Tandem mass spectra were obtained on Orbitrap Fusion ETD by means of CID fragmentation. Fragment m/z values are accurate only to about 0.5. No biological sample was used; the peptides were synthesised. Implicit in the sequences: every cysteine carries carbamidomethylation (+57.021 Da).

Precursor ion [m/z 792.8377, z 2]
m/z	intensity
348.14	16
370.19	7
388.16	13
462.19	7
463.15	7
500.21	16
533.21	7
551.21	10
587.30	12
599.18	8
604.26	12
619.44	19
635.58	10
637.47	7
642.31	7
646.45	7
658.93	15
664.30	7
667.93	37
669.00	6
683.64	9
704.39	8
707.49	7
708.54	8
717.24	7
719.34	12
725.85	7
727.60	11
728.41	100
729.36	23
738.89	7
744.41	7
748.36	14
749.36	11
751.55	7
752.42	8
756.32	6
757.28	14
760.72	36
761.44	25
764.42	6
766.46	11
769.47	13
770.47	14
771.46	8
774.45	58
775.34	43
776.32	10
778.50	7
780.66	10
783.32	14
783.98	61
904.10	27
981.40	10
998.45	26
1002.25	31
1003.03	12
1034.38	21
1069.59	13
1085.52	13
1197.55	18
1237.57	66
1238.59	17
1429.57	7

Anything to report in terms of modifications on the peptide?
Yes, the peptide has oxidation on M11.

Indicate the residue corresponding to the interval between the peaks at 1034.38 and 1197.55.
Delta = 163.17; match: tyrosine (Y) (residue mass 163.06).

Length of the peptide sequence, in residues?
Peptide length = 13 residues.

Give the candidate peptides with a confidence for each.
SYHYSEVDTSM[Oxidation]LH - firm

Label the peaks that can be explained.
604.26 = y_5, 719.34 = y_6, 1034.38 = y_9, 1197.55 = y_10, 599.18 = y_10++, 667.93 = y_11++, 388.16 = b_3, 551.21 = b_4, 981.40 = b_8, 1429.57 = b_12, 370.19 = b_3-H2O, 533.21 = b_4-H2O, 658.93 = b_11++ or y_11-H2O++, 783.98 = precursor-H2O++

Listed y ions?
y5, y6, y9, y10 and y11.

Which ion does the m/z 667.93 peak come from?
Peak at m/z 667.93, assigned y_11++: the last 11 residues (HYSEVDTSMLH), charge 2+.

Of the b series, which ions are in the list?
b3, b4, b8 and b12.